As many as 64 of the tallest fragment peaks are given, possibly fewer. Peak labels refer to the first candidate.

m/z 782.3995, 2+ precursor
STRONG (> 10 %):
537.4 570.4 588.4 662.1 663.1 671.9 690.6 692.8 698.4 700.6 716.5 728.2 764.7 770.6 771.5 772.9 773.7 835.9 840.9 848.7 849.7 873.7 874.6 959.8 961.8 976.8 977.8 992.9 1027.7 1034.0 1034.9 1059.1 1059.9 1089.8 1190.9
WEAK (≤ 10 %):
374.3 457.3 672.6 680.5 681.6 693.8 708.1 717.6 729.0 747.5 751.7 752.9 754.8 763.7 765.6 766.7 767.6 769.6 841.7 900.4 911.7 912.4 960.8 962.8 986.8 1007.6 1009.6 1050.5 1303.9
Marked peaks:
537.4 y4
751.7 y6
848.7 y7
976.8 y8
1089.8 y9
1190.9 y10
374.3 b3
588.4 b5
716.5 b6
1027.7 b9
1303.9 b11
457.3 b4-H2O
570.4 b5-H2O
698.4 b6-H2O
1009.6 b9-H2O
773.7 precursor-H2O++
717.6 b6 13C
849.7 y7 13C
977.8 y8 13C
Call: DEETLQPTLYLNK 0.99
Modified residues: none | Elemental formula: C69H110N16O25 | Monoisotopic mass: 1562.7828 Da | Precursor mass error: +1.1 ppm | Cleavages seen: 7 of 12 | Neutral mass: 1562.784 Da

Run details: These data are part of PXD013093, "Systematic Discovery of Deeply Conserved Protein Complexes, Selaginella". The sample derives from Selaginella moellendorffii. Sample details: run type: fraction series; material: green tissue; extract: native protein extract, size exclusion chromatography; fraction: SEC fraction 26. The digest was prepared with trypsin. Acquisition was done on Orbitrap Fusion Lumos. The fragment scans are low resolution (about ±0.5 m/z).